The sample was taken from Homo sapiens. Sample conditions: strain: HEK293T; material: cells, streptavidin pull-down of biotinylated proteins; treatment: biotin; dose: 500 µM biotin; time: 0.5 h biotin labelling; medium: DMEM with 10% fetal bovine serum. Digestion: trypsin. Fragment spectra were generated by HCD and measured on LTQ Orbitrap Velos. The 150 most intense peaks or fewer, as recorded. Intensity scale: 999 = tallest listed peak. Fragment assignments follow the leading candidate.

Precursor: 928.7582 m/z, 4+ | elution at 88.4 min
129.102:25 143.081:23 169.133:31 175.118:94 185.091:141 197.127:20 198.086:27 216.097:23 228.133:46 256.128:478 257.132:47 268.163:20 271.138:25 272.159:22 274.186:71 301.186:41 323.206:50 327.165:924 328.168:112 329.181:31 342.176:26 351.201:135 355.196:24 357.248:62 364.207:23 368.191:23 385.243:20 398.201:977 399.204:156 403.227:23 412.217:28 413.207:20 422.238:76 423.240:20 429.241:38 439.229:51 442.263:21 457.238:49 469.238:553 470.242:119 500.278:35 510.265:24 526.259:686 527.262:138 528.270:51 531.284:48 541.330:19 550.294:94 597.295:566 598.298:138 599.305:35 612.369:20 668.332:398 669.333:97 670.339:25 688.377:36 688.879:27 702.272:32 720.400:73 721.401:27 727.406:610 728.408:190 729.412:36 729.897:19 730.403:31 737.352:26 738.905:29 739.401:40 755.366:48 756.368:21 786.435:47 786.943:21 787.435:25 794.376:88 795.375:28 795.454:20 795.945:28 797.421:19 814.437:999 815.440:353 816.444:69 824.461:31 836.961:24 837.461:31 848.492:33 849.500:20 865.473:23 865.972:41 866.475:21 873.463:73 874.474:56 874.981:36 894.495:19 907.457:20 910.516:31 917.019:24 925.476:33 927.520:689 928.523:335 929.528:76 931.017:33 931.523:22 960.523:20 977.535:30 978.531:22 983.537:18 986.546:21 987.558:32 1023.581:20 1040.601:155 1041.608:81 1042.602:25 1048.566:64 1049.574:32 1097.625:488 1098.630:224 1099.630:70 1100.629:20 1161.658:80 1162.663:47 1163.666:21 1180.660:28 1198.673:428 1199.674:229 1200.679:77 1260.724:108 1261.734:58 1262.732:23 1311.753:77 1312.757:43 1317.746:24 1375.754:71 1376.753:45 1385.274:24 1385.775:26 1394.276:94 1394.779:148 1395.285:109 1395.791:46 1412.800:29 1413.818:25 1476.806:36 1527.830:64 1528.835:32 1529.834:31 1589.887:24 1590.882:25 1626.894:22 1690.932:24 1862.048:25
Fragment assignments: 143.081: int AA; 169.133: int PV-CO; 175.118: y1+; 185.091: b2+; 197.127: int PV; 198.086: int ASG-H2O; 216.097: int ASG; 228.133: a3+; 256.128: b3+; 257.132: b3+ 13C; 268.163: int GLP; 271.138: int AAAG; 272.159: int LTG; 274.186: y2+; 327.165: b4+; 328.168: b4+ 13C; 329.181: int KEA; 351.201: int PGPV; 355.196: int SGLP; 364.207: y6++; 385.243: int LTGI; 398.201: b5+; 399.204: b5+ 13C; 403.227: y3+; 412.217: int SPVQ; 422.238: int PGPVA; 423.240: int PGPVA 13C; 442.263: int LKEA; 469.238: b6+; 470.242: b6+ 13C; 526.259: b7+; 527.262: b7+ 13C; 528.270: b7+ 13C2; 531.284: y4+; 550.294: int PGPVAQ; 597.295: b8+; 598.298: b8+ 13C; 599.305: b8+ 13C2; 668.332: b9+; 669.333: b9+ 13C; 670.339: b9+ 13C2; 727.406: y6+; 728.408: y6+ 13C; 729.412: y6+ 13C2; 737.352: b10-H2O+; 755.366: b10+; 756.368: b10+ 13C; 794.376: b11-H2O+; 795.375: b11-H2O+ 13C; 814.437: y7+; 815.440: y7+ 13C; 816.444: y7+ 13C2; 907.457: b12-H2O+; 925.476: b12+; 986.546: y29+++; 1023.581: y9-NH3+; 1040.601: y9+; 1041.608: y9+ 13C; 1097.625: y10+; 1098.630: y10+ 13C; 1099.630: y10+ 13C2; 1100.629: y10+ 13C3; 1180.660: y11-H2O+; 1198.673: y11+; 1199.674: y11+ 13C; 1200.679: y11+ 13C2; 1311.753: y12+; 1312.757: y12+ 13C; 1385.274: y27-H2O++; 1385.775: y27-H2O++ 13C; 1394.276: y27++; 1394.779: y27++ 13C; 1395.285: y27++ 13C2; 1395.791: y27++ 13C3; 1412.800: y13+; 1527.830: y14+; 1528.835: y14+ 13C; 1529.834: y14+ 13C2; 1626.894: y15+
Peptide matches:
1) (+42.01)-AAAAAAGAASGLPGPVAQGLKEALVDTLTGILSPVQEVR (99%)
Mods: acetylation on the N-terminus; Formula: C163H275N45O53; Monoisotopic mass: 3711.0207 Da; Explained intensity: 77%; Bonds covered: 23 of 38; Species: Homo sapiens; Neutral mass: 3711.004 Da